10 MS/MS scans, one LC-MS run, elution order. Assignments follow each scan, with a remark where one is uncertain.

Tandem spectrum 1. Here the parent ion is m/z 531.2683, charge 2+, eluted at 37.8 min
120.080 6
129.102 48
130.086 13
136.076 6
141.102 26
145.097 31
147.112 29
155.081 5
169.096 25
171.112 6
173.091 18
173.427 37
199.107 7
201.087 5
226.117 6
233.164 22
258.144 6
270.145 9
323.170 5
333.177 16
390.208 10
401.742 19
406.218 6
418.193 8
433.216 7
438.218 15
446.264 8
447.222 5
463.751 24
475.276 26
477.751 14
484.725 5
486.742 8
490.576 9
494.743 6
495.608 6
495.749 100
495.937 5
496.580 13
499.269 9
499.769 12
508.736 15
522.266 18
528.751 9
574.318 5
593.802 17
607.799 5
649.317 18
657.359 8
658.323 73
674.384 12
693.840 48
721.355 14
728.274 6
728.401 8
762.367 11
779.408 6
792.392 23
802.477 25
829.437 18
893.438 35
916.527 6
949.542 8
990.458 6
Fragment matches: {"147.112": "y1 +K", "333.177": "y3 +GE", "446.264": "y4 +I", "574.318": "y5 +Q", "721.355": "y6 +M[Oxidation]", "792.392": "y7 +A", "893.438": "y8 +T", "447.222": "y8++", "495.749": "y9++ +P", "169.096": "b2 +AP", "270.145": "b3 +T", "129.102": "y1-H2O", "130.086": "y1-NH3", "258.144": "y2-H2O", "657.359": "y6-CH4SO", "829.437": "y8-CH4SO", "438.218": "y8-H2O++", "463.751": "y9-CH4SO++", "486.742": "y9-H2O++", "323.170": "b4-H2O", "141.102": "a2", "499.269": "parent-CH4SO++", "522.266": "parent-H2O++", "658.323": "int(PTAM[Oxidation]QI)", "499.769": "parent-CH4SO++ isotope"}
Sequence: APTAM[Oxidation]QIGEK, high

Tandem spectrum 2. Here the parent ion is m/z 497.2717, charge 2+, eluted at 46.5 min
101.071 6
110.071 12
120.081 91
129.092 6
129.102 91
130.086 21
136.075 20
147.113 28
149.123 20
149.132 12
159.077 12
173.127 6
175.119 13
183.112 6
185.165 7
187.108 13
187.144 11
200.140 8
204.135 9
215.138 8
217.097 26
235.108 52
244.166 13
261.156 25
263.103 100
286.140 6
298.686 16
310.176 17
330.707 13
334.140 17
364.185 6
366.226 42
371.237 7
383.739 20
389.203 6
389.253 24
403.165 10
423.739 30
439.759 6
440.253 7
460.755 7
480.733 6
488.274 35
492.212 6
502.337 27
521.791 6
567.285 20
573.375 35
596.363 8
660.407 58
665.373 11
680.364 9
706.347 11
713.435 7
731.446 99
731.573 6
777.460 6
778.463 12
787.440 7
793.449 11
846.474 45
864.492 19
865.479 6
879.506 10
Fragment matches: {"147.113": "y1 +K", "204.135": "y2 +G", "261.156": "y3 +G", "389.253": "y4 +K", "502.337": "y5 +I", "573.375": "y6 +A", "660.407": "y7 +S", "330.707": "y7++", "731.446": "y8 +A", "366.226": "y8++", "846.474": "y9 +D", "423.739": "y9++", "263.103": "b2 +FD", "334.140": "b3 +A", "492.212": "b5 +SA", "129.102": "y1-H2O", "130.086": "y1-NH3", "187.108": "y2-NH3", "713.435": "y8-H2O", "403.165": "b4-H2O", "235.108": "a2", "488.274": "parent-H2O++", "159.077": "int(AS)", "120.081": "imm. F"}
Sequence: FDASAIKGGK, high

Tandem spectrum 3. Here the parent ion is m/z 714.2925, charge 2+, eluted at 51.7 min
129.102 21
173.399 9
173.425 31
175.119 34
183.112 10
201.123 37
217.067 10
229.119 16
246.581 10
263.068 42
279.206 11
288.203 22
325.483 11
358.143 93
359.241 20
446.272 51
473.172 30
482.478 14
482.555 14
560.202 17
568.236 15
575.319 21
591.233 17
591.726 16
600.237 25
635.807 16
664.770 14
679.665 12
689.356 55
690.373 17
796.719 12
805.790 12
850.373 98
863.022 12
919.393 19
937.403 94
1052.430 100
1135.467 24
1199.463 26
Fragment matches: {"175.119": "y1 +R", "288.203": "y2 +L", "359.241": "y3 +A", "446.272": "y4 +S", "575.319": "y5 +E", "689.356": "y6 +N", "850.373": "y7 +C[+58.0055]", "937.403": "y8 +S", "1052.430": "y9 +D", "1199.463": "y10 +M[+15.9949]", "600.237": "y10++", "229.119": "b2 +EV", "919.393": "y8-H2O", "1135.467": "y10-CH4SO", "568.236": "y10-CH4SO++", "591.233": "y10-H2O++", "591.726": "y10-NH3++", "358.143": "b3-H2O", "473.172": "b4-H2O", "560.202": "b5-H2O", "201.123": "a2", "263.068": "int(M[+15.9949]D)"}
Sequence: EVM[+15.9949]DSC[+58.0055]NESALR, fairly high

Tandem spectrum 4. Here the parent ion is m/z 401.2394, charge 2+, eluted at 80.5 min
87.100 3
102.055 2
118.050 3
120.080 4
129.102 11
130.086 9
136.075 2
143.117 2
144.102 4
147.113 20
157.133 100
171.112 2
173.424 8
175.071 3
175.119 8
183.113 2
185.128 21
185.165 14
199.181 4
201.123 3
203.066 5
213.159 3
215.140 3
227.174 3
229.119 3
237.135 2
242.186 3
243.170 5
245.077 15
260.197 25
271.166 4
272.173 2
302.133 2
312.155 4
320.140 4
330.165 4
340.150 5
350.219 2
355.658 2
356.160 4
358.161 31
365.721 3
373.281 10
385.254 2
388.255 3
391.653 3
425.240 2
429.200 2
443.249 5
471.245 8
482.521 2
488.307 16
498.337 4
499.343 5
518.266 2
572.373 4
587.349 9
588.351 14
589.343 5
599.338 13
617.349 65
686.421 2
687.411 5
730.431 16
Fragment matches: {"147.113": "y1 +K", "260.197": "y2 +I", "373.281": "y3 +I", "488.307": "y4 +D", "617.349": "y5 +E", "730.431": "y6 +L", "365.721": "y6++", "185.128": "b2 +AL", "429.200": "b4 +ED", "129.102": "y1-H2O", "130.086": "y1-NH3", "242.186": "y2-H2O", "243.170": "y2-NH3", "599.338": "y5-H2O", "157.133": "a2", "199.181": "int(II-CO)", "201.123": "int(DI-CO)", "227.174": "int(II)", "229.119": "int(DI)", "245.077": "int(ED)", "340.150": "int(LED-H2O)", "358.161": "int(LED)", "471.245": "int(LEDI)", "102.055": "imm. E"}
Sequence: ALEDIIK, fairly high

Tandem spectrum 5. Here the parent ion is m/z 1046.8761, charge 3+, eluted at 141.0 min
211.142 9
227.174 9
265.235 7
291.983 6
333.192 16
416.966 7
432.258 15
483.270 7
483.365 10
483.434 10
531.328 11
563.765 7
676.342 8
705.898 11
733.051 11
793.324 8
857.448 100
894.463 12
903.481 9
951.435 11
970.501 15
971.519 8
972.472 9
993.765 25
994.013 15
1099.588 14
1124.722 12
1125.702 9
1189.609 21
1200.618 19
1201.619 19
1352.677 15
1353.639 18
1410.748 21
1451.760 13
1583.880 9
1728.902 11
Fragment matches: {"333.192": "y2 +WK", "432.258": "y3 +V", "531.328": "y4 +V", "857.448": "y7 +PND", "1099.588": "y9 +EI", "1200.618": "y10 +T", "1410.748": "y12 +PL", "705.898": "y12++", "227.174": "b2 +LL", "1189.609": "b11", "1352.677": "b12 +Y", "1451.760": "b13 +V", "211.142": "int(PL)", "1201.619": "y10 isotope"}
Sequence: LLVPHSDIENAYVYNPLTEIPNDVVWK, fairly high

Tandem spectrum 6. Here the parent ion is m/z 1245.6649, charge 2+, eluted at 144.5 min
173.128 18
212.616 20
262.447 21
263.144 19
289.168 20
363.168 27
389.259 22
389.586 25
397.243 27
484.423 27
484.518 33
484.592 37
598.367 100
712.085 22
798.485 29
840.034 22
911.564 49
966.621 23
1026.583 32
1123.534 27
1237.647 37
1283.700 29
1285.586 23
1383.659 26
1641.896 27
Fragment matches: {"598.367": "y5", "798.485": "y7 +SI", "911.564": "y8 +I", "1026.583": "y9 +D", "1283.700": "y11 +AW", "397.243": "b4-H2O", "173.128": "a2"}
Sequence: SILTLASYDDKAWDISIPNVLR, low

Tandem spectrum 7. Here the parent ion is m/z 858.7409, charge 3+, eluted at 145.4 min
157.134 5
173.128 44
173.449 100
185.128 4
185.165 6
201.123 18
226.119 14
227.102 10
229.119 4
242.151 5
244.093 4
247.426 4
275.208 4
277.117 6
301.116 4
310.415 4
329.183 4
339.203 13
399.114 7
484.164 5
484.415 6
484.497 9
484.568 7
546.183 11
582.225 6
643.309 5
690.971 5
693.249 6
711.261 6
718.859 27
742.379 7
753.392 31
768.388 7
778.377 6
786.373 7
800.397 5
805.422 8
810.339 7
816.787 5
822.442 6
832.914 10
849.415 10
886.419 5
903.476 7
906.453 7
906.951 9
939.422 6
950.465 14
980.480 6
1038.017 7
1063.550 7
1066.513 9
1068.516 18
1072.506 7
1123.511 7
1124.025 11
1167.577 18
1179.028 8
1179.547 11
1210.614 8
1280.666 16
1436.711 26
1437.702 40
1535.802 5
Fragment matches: {"275.208": "y2 +KK", "778.377": "y6", "849.415": "y7 +A", "950.465": "y8 +T", "1063.550": "y9 +L", "1210.614": "y10 +F", "1436.711": "y12 +PE", "718.859": "y12++", "768.388": "y13++ +V", "832.914": "y14++ +E", "906.453": "y15++ +F", "1123.511": "y19++", "201.123": "b2 +SI", "329.183": "b3 +Q", "1179.028": "y20-NH3++", "173.128": "a2", "301.116": "int(QDG)", "906.951": "y15++ isotope", "1437.702": "y12 isotope"}
Sequence: SIQDGDFFEVPEFLTAVENC[+58.0055]KK, fairly high

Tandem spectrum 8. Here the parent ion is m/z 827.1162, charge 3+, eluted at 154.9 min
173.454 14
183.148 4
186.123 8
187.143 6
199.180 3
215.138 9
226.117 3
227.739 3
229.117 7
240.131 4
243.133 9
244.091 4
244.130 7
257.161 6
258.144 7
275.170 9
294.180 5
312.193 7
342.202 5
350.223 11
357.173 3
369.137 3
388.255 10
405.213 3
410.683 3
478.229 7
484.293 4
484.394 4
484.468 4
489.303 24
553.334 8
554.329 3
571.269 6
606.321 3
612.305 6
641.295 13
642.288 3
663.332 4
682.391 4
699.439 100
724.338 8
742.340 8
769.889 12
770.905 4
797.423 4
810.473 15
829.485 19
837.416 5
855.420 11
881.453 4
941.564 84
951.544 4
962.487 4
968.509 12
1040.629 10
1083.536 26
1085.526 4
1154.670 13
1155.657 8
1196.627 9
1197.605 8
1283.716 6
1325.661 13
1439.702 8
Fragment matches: {"275.170": "y2 +QK", "388.255": "y3 +L", "489.303": "y4 +T", "699.439": "y6 +PI", "350.223": "y6++", "941.564": "y8 +LE", "1040.629": "y9 +V", "1154.670": "y10 +N", "1283.716": "y11 +E", "244.130": "b2 +DK", "478.229": "b4 +YA", "641.295": "b5 +Y", "742.340": "b6 +T", "855.420": "b7 +L", "968.509": "b8 +L", "1083.536": "b9 +D", "1196.627": "b10 +L", "1325.661": "b11 +E", "663.332": "b11++", "1439.702": "b12 +N", "769.889": "b13++ +V", "257.161": "y2-H2O", "258.144": "y2-NH3", "810.473": "y7-H2O", "226.117": "b2-H2O", "837.416": "b7-H2O", "187.143": "int(TL-CO)", "215.138": "int(TL)", "229.117": "int(LD)", "243.133": "int(LE)", "244.091": "int(EN)", "294.180": "int(PIT-H2O)", "312.193": "int(PIT)", "342.202": "int(LLD)", "357.173": "int(LEN)", "553.334": "int(PITLQ)"}
Sequence: DKYAYTLLDLENVLEPITLQK, high

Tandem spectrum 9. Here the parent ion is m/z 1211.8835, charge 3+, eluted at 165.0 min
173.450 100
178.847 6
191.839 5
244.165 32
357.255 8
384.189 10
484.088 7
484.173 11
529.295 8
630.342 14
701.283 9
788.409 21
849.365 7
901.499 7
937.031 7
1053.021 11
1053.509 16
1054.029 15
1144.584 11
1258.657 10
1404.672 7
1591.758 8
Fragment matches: {"244.165": "y2 +PK", "357.255": "y3 +I", "529.295": "y5 +GD", "630.342": "y6 +T", "788.409": "y8 +SA", "901.499": "y9 +L", "1144.584": "y11 +NE", "1053.021": "y20++", "384.189": "int(PSAQ)"}
Sequence: LGADTGYDC[+58.0055]INNYAPSAQMADFLNELSATGDIPK, low

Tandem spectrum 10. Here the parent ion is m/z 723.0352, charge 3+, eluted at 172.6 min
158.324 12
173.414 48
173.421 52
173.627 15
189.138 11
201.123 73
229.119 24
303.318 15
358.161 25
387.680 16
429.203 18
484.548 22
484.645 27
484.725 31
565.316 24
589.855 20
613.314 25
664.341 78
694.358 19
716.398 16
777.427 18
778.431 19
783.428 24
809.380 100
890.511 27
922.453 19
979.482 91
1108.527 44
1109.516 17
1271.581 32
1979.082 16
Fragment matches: {"565.316": "y4", "694.358": "y5 +E", "809.380": "y6 +D", "922.453": "y7 +I", "979.482": "y8 +G", "1108.527": "y9 +E", "1271.581": "y10 +Y", "229.119": "b2 +DL", "358.161": "b3 +E", "429.203": "b4 +A", "613.314": "b6 +LA", "783.428": "b8 +IG", "201.123": "a2"}
Sequence: DLEALAIGLYEGIDENYLR, high

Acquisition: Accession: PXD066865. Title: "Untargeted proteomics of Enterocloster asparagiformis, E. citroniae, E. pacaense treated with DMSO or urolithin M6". Experimental condition: material: cell lysate; treatment: vehicle (DMSO); time: 4 h. The proteins had been digested by trypsin. The data come from Orbitrap Fusion.